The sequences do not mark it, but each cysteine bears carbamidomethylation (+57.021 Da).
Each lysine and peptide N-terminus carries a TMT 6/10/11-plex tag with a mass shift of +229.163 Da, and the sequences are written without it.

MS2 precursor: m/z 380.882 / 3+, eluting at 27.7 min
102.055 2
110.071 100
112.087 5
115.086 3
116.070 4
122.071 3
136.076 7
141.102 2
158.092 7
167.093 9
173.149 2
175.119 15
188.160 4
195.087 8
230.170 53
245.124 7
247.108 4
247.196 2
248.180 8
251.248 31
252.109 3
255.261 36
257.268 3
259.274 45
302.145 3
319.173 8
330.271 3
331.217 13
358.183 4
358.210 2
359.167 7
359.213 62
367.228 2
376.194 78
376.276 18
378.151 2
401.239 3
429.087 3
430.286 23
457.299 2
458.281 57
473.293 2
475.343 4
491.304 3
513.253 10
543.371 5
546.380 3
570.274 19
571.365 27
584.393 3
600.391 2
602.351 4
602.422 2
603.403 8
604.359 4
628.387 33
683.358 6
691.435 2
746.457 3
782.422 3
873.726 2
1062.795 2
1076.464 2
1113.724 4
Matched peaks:
ion	m/z
immonium E	102.055
immonium H	110.071
immonium R-17	112.087
y1-17	158.092
internal GH-28	167.093
y1	175.119
internal GH	195.087
whole tag	230.170
y2-17	245.124
internal GHG	252.109
y3-17	302.145
y3	319.173
a1	331.217
y4-18	358.183
y4-17	359.167
b1	359.213
y4	376.194
a2	430.286
b2	458.281
y5	513.253
a3	543.371
y6	570.274
b3	571.365
a4	600.391
b4	628.387
y7	683.358
y8	782.422
Best match: EVLGHGGSR, 99%
Formula: C45[13C]4H82N15[15N]O15; Explained intensity: 70%; Cleavages seen: 7 of 8; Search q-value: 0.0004; Neutral mass: 1139.624 Da; Residues whose order the peaks leave open: G7-S8

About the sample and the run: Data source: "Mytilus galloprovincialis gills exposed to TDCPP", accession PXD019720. The sample derives from Mytilus galloprovincialis. Experimental condition: run type: fraction series; material: gills; mixed conditions: control, solvent control (acetone) and TDCPP 10 µg/L at 7 and 28 days; extract: high pH reversed-phase peptide fraction; fraction: fraction 3. The proteins were cleaved with trypsin. Analysis was carried out on LTQ Orbitrap Elite.